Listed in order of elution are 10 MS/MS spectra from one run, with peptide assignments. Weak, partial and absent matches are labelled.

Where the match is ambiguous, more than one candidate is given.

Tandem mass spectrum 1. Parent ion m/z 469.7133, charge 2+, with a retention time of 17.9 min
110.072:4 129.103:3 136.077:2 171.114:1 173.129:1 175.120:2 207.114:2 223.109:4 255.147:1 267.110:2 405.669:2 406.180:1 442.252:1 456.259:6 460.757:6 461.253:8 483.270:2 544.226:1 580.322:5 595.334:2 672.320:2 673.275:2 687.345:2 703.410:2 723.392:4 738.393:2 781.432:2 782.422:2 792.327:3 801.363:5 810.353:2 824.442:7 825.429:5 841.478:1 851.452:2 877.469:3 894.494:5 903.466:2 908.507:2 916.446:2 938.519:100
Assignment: HETSSLDK + a sodium ion in place of a proton (+21.982 Da) (site open)
Match confidence: low, 40%
Explained peaks:
ion	m/z
y7	801.363
imm H	110.072
y1-H2O	129.103
b7	792.327
y6	672.320
b2	267.110

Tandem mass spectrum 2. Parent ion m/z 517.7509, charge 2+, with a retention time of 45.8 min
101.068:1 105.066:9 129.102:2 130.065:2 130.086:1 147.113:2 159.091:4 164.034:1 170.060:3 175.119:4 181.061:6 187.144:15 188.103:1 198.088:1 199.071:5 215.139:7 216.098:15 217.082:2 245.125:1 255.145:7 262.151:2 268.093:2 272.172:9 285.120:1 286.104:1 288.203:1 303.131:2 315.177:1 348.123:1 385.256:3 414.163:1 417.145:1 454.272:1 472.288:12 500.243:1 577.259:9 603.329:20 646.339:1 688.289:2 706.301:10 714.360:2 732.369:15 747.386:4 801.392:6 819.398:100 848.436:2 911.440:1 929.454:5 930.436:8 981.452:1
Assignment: SQSEMSLPR
Match confidence: medium, 75%
Explained peaks:
ion	m/z
y7	819.398
y5	603.329
y6	732.369
b2	216.098
y4	472.288
y2	272.172
y8-NH3	930.436
y2-NH3	255.145
y7-H2O	801.392
b2-NH3	199.071
y8-H2O	929.454
y1	175.119
y3	385.256
b3	303.131
y6-H2O	714.360
int SE	217.082
b2-H2O	198.088
b3-H2O	285.120
a2	188.103
y4-H2O	454.272
b4-H2O	414.163
b3-NH3	286.104
int SEM	348.123

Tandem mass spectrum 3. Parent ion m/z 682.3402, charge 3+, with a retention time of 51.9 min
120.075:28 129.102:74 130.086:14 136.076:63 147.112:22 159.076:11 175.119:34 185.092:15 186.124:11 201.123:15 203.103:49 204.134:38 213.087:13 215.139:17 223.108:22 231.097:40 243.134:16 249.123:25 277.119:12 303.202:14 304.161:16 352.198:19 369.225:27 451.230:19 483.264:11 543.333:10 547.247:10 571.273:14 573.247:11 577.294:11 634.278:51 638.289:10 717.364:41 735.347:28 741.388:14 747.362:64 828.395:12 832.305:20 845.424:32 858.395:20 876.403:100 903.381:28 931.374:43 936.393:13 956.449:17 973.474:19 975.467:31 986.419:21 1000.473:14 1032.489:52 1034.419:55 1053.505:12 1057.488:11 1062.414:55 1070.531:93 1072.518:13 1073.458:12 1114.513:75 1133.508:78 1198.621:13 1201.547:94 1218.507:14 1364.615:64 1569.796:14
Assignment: FEQAHSFKPQQSFNPPR
Match confidence: medium, 75%
Explained peaks:
ion	m/z
y9	1070.531
y6	717.364
y1	175.119
y7	845.424
b8	975.467
y3	369.225
a2	249.123
y8	973.474
y3-NH3	352.198
y8-NH3	956.449
y13	1569.796
b9	1072.518
y10	1198.621
y9-NH3	1053.505
b2	277.119
y7-NH3	828.395
y4	483.264

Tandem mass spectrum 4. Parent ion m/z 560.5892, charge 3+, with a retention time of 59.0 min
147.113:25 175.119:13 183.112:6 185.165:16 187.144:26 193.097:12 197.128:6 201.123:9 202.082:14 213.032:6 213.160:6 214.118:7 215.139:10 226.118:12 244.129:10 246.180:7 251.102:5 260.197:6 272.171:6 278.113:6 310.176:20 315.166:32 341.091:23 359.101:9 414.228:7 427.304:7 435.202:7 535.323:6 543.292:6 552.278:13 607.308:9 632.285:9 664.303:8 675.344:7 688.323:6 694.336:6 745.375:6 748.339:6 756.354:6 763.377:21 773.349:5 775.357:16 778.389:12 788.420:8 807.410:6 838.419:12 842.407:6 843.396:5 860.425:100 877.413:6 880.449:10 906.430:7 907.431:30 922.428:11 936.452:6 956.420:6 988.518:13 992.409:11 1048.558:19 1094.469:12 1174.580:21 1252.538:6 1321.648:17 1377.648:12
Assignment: C[Carbamidomethyl]SQ[Ammonia-loss]FADKPGGTLC[Carbamidomethyl]QK
Match confidence: low, 60%
Explained peaks:
ion	m/z
y8	860.425
int ADK	315.166
y1	147.113
b3-H2O	341.091
y11	1174.580
y7	763.377
y12	1321.648
y9	988.518
y10²⁺	552.278
b3	359.101
y3	435.202
y8-H2O	842.407
y7-H2O	745.375
y8-NH3	843.396

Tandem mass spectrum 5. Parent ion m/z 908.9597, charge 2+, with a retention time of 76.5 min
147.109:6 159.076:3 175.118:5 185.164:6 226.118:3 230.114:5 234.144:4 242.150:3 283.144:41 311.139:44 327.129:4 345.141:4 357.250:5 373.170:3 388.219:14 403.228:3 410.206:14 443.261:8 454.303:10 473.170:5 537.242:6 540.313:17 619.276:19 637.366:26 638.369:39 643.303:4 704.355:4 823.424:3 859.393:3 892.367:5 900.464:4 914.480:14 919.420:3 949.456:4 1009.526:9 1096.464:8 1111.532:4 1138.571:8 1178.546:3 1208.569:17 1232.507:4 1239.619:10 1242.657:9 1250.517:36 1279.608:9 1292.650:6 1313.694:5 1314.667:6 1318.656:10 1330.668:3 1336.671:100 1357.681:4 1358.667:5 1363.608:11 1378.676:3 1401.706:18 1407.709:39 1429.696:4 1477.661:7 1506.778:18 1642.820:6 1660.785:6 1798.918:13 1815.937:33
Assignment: no peptide assigned

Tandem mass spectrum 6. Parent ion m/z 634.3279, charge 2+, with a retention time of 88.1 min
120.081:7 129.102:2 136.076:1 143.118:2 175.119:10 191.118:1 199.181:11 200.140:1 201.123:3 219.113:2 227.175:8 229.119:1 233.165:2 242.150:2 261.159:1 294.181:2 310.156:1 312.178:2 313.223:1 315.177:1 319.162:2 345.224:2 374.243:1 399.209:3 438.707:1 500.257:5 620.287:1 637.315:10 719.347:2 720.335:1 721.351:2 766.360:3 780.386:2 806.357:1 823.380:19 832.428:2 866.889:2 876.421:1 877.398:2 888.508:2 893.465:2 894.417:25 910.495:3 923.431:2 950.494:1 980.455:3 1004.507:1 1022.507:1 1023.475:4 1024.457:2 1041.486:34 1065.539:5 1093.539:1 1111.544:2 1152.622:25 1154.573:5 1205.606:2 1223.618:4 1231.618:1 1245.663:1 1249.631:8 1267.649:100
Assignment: LLFAGEHTSHR
Match confidence: high, 99%
Monoisotopic mass: 1266.6469 Da | Protein: Amine oxidase domain-containing protein (g.28406, A0A1B6GBZ3) | Residues: 507-517 | Cleavage: one end was not made by the enzyme | Stretches of unproven order: none
Explained peaks:
ion	m/z
precursor	1267.649
y9	1041.486
y8	894.417
y7	823.380
a2	199.181
y5	637.315
y1	175.119
b2	227.175
imm F	120.081
y10	1154.573
y4	500.257
y9-H2O	1023.475
y3	399.209
y6	766.360
y5²⁺	319.162
y8-NH3	877.398
int LF-CO	233.165
int FA	219.113
y9-NH3	1024.457
y2	312.178
b3	374.243
int FA-CO	191.118
b10	1093.539
y5-NH3	620.287
y8-H2O²⁺	438.707
y7-NH3	806.357
int LF	261.159
y5-H2O²⁺	310.156

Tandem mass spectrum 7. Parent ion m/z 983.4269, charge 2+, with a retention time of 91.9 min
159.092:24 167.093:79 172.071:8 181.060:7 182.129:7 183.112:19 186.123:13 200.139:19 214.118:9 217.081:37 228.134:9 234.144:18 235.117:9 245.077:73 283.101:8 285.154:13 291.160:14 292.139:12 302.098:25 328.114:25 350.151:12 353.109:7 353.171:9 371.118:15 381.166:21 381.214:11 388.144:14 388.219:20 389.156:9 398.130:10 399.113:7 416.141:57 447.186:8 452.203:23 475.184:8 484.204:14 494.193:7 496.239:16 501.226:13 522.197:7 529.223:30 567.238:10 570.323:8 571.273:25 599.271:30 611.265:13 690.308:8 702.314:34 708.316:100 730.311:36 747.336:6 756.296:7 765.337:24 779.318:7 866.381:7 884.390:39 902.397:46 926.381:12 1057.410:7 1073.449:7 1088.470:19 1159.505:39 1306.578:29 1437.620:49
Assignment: DEGNIMFAWH[Carbamidomethyl]PDDFSK
Match confidence: medium, 75%
Explained peaks:
ion	m/z
y6	708.316
b2	245.077
b4	416.141
y11	1437.620
y7	902.397
y7-H2O	884.390
y9	1159.505
a2	217.081
b5	529.223
int FAWH[Carbamidomethyl]	599.271
y10	1306.578
b3	302.098
int PDD	328.114
imm W	159.092
int AWH[Carbamidomethyl]	452.203
int WH[Carbamidomethyl]	381.166
int NI-CO	200.139
y8	1088.470
y2	234.144
y4	496.239
a4	388.144
int GNI	285.154
a5	501.226
y5	611.265
int H[Carbamidomethyl]P	292.139
int MFA	350.151
y3	381.214
b4-H2O	398.130
int WH[Carbamidomethyl]-CO	353.171
int NI	228.134
int GN	172.071
y6-H2O	690.308
int PDDF	475.184
b4-NH3	399.113

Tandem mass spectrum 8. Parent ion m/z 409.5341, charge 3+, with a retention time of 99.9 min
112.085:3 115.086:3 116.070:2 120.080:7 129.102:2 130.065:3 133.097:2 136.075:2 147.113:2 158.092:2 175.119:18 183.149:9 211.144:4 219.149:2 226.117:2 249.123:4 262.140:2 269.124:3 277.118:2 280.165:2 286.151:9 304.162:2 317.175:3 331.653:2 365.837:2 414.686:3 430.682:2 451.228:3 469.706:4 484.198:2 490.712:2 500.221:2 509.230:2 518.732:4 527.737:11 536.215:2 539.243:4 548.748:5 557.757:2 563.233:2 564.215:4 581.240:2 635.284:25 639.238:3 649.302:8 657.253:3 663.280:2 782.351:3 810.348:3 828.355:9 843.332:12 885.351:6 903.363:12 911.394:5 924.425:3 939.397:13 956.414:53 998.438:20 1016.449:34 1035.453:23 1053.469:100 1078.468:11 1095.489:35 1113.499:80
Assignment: LPLWEVFER plus a calcium ion in place of two protons (+37.947 Da), site not determined
Match confidence: fairly high, 90%
Protein: Cytosol aminopeptidase domain-containing protein (g.36720, A0A1B6EUW7) | Residues: 263-271
Explained peaks:
ion	m/z
y8	1113.499
y8-H2O	1095.489
y7	1016.449
y7-H2O	998.438
y1	175.119
y6	903.363
a2	183.149
y2-H2O	286.151
imm F	120.080
y6-H2O	885.351
int FE-CO	249.123
int PLWE[Cation:Ca]	564.215
b2	211.144
int PLWE[Cation:Ca]VF	810.348
imm R-NH3	112.085
y3	451.228
int FE	277.118
int PLWE[Cation:Ca]V	663.280
y1-NH3	158.092
y2	304.162
y3²⁺	226.117

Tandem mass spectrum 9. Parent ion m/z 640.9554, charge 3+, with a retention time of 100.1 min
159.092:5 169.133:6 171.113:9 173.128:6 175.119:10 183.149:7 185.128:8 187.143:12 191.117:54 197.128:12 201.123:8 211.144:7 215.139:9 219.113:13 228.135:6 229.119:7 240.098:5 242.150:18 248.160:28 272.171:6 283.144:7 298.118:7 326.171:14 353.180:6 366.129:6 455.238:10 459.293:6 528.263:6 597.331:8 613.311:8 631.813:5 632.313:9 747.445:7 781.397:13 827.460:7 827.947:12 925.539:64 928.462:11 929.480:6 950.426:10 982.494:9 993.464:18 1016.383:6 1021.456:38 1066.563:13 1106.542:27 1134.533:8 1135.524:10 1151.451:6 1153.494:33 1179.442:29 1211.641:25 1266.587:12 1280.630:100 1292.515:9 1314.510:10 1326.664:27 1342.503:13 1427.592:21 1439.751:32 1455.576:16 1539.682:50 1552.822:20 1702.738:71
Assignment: unknown

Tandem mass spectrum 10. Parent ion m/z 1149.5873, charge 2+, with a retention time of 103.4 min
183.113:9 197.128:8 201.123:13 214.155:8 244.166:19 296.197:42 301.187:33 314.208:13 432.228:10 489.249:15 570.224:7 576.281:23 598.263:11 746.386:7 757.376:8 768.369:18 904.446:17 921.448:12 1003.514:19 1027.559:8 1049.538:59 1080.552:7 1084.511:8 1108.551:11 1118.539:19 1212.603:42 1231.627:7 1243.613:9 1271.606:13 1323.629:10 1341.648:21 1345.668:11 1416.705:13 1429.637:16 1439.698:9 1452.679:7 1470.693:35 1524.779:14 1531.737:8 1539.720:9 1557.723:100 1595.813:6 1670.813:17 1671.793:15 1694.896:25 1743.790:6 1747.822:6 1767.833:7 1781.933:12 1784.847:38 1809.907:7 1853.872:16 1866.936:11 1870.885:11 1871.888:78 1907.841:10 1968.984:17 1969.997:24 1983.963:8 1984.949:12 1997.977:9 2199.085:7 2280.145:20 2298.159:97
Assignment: VTLLSNLSEEYPAIAVSGMGPK with a sodium ion in place of a proton (+21.982 Da); the site is not settled
Match confidence: fairly high, 85%
Explained peaks:
ion	m/z
y15	1557.723
precursor	2298.159
y18	1871.888
y20²⁺	1049.538
b3-H2O	296.197
y17	1784.847
y14	1470.693
y3	301.187
a19	1969.997
y6	576.281
y2	244.166
y16	1670.813
y18-H2O	1853.872
y5	489.249
b3	314.208
b2	201.123
b11	1271.606
y19	1984.949
b10	1108.551
b18	1866.936
y4	432.228
y15-H2O	1539.720
b2-H2O	183.113
b19	1997.977
a11	1243.613
b13	1439.698
y11	1027.559
y14-H2O	1452.679
a10	1080.552
y8	746.386
y21	2199.085
y17-NH3	1767.833

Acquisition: The study traces how sperm conjugation evolved across arthropods and uses comparative proteomics of spermatostyles (sperm conjugate structures) from true bugs to test for molecular convergence with beetles. Spermatostyles pooled from several males were prepared in two replicate samples per species, each split into four gel slices. Sample details: organism: Cuerna striata; material: spermatostyles (pooled from several males); extract: SDS-PAGE gel slice, in-gel tryptic digest; fraction: gel slice 3. Digestion: trypsin. Source instrument: Orbitrap Fusion Lumos.